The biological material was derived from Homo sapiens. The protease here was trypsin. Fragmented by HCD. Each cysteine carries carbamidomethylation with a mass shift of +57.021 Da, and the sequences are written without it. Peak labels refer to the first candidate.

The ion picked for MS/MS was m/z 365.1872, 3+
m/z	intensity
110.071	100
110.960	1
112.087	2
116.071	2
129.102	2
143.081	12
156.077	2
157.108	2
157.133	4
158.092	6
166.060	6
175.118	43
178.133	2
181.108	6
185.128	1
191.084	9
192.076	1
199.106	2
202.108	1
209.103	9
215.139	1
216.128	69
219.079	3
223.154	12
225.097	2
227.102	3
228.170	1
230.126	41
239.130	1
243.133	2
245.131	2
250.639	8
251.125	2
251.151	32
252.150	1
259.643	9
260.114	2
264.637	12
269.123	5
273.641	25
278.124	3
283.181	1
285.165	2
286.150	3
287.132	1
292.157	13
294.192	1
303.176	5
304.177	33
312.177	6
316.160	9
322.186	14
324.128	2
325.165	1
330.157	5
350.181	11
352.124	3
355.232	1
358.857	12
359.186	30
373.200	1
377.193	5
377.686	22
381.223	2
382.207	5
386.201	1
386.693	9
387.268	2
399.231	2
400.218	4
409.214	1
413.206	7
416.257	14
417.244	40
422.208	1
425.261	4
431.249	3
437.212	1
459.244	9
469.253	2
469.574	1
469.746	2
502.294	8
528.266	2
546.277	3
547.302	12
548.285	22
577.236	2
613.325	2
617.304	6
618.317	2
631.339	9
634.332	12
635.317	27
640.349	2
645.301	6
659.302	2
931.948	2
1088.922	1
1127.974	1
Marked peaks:
175.118,y(1)
417.244,y(3)
548.285,y(4)
635.317,y(5)
386.693,y(6)^2+
422.208,y(7)^2+
251.151,b(2)
322.186,b(3)
459.244,b(4)
230.126,b(4)^2+
546.277,b(5)
273.641,b(5)^2+
157.108,y(1)-H2O
158.092,y(1)-NH3
286.150,y(2)-H2O
287.132,y(2)-NH3
399.231,y(3)-H2O
400.218,y(3)-NH3
617.304,y(5)-H2O
377.686,y(6)-H2O^2+
413.206,y(7)-H2O^2+
469.746,y(8)-H2O^2+
304.177,b(3)-H2O
528.266,b(5)-H2O
264.637,b(5)-H2O^2+
659.302,b(6)-H2O
330.157,b(6)-H2O^2+
223.154,a(2)
294.192,a(3)
431.249,a(4)
359.186,p-H2O^3+
157.133,int LA-CO
181.108,int AH-CO
185.128,int LA
191.084,int SM-CO
209.103,int AH
215.139,int LQ(+0.98)-CO
219.079,int SM
225.097,int HS
243.133,int LQ(+0.98)
245.131,int ML
110.071,imm. H
112.087,imm. R-NH3
Best candidate: HLAHSMLQ(+0.98)R [0.98]
Modifications: deamidation on Q8; Formula: C46H76N16O13S; Taxon: Homo sapiens; Neutral mass: 1092.540 Da; Order taken from the database: H1-L2, L7-Q8